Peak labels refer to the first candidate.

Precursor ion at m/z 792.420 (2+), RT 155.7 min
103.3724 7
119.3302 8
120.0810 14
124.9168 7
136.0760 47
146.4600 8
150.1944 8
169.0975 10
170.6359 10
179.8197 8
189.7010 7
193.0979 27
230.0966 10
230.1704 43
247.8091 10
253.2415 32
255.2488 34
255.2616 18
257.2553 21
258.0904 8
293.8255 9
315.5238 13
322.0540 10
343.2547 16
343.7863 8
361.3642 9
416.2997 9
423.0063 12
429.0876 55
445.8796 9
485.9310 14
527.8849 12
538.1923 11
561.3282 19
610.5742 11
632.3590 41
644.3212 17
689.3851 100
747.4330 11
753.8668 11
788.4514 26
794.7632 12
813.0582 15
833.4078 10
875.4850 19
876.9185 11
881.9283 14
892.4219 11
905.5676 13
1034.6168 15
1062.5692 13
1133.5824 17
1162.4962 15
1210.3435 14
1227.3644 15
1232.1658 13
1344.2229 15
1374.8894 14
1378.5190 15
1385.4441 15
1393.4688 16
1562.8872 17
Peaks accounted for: [(343.2547, "b1 +(+229.16)-I"), (561.3282, "b3 +SM"), (632.3590, "b4 +A"), (689.3851, "b5 +G"), (788.4514, "b6 +V"), (875.4850, "b7 +S"), (1133.5824, "b10 +SGN"), (136.0760, "immonium Y"), (230.1704, "intact tag")]
Leading candidate: (+229.16)-ISMAGVSSGNVGYL [secure]
Molecular formula: C66[13C]4H115N16[15N]O22S | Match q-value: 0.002 | Protein match: Aspartate aminotransferase (A0A3Q2FD41) | Residues: 406-419 | Protein's organism: Cyprinodon variegatus | Neutral mass: 1582.825 Da | Peptide ends: one end was not made by the enzyme | Order not shown by the fragments: S2-M3, S8-N10, V11-L14

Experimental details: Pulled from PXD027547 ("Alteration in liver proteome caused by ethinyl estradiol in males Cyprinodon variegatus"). Sample source (organism): Cyprinodon variegatus. The digesting enzyme was trypsin. The mass spectrometer was LTQ Orbitrap Elite.